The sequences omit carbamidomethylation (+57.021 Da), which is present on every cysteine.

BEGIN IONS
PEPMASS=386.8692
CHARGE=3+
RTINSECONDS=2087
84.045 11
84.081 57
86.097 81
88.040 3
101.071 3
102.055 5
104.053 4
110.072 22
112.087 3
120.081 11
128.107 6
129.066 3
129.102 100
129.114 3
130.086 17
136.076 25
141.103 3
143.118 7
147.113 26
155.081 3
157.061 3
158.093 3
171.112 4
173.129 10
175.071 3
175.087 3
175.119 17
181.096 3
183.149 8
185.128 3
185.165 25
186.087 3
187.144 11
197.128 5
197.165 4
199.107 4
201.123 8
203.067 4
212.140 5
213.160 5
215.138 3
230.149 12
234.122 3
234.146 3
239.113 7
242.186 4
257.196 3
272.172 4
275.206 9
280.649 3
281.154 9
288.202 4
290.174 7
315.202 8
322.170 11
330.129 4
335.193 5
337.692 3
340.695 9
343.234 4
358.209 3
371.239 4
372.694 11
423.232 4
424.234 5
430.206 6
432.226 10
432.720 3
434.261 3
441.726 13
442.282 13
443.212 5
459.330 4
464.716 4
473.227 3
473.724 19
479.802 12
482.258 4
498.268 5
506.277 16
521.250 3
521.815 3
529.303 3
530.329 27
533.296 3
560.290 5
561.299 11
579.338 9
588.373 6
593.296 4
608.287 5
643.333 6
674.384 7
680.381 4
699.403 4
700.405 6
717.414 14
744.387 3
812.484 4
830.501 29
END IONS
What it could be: {"VLSDTHAM[Oxidation]LR": "99%"}
PTMs: oxidation on M8
Theoretical neutral mass: 1157.5863 Da
Precursor mass error: -0.5 ppm
Protein match: Fructan beta-(2,6)-fructosidase (sacC, D8DUL1)
Protein positions: 27-36
Precursor neutral mass: 1157.586 Da
Order taken from the database: V1-L2, A7-M8
Matched peaks:
86.097,immonium L/I
185.165,a2
110.072,immonium H
473.724,y8(2+)
175.119,y1
506.277,y4
441.726,y8-CH4SO(2+)
322.170,y5(2+)
372.694,y6(2+)
340.695,y6-CH4SO(2+)
579.338,y5-CH4SO
290.174,y5-CH4SO(2+)
643.333,y5
430.206,y7(2+)
213.160,b2
371.239,y3-CH4SO
288.202,y2
680.381,y6-CH4SO
104.053,immonium M
464.716,y8-H2O(2+)
158.093,y1-NH3
88.040,immonium D
744.387,y6
112.087,immonium R-NH3
129.114,immonium R
Looks chimeric with: VTKIEEALKK (3+, m/z 386.91): y1 147.113, b2 201.123, y2 275.206, y4 459.330, y5 588.373, y6 717.414, y7 830.501

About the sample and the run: Sample: Segatella baroniae B14. The sample: strain: B14; material: cells; medium: M2-B. Digest: trypsin. Instrument: Q Exactive HF (fragmentation by HCD).